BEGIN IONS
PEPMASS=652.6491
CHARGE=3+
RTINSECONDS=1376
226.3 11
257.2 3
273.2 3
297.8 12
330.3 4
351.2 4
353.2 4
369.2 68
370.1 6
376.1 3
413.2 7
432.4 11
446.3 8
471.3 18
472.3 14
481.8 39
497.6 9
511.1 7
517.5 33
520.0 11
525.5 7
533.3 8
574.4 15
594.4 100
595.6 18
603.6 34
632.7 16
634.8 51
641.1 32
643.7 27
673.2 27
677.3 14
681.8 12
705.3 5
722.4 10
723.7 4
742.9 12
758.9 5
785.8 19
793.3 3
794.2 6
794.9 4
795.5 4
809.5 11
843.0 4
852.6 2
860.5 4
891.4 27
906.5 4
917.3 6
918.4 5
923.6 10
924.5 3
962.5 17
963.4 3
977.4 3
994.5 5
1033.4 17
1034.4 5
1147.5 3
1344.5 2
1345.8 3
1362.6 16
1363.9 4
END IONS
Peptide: (+229.16)-GGS(+79.97)PPWAANSQPQPPR
Posterior probability: 0.99
Mass error: +0.1 ppm | Explained intensity: 57% | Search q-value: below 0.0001 | From protein: Myosin light chain kinase, smooth muscle (MYLK, Q15746) | Protein positions: 303-318 | Taxon: Homo sapiens
Peak labels: y5 594.4, y3 369.2, b7²⁺ 481.8, b8²⁺ 517.5, b6 891.4, b8 1033.4, b7 962.5, b11-H3PO4²⁺ 632.7, b11 1362.6, b9²⁺ 574.4, a5 677.3, b11²⁺ or b12-H3PO4²⁺ 681.8, y5²⁺ 297.8, y7 809.5, y8 923.6, y6 722.4, y10²⁺ 533.3, b3 511.1, b3-H3PO4 413.2, b9-H3PO4²⁺ 525.5, y3 M+1 370.1, b5 705.3, y9 994.5, b8 M+1 1034.4, y8-NH3 906.5, y3-H2O 351.2, b9 1147.5, y8 M+1 924.5, b7 M+1 963.4, b11-H2O 1344.5

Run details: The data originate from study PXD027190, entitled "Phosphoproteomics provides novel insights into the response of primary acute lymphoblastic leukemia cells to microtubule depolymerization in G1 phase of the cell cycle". The sample was taken from Homo sapiens. Protein digestion was performed with trypsin. The peptides were measured on Orbitrap Fusion Lumos. Fragment masses are of low resolution, good to about 0.5 m/z.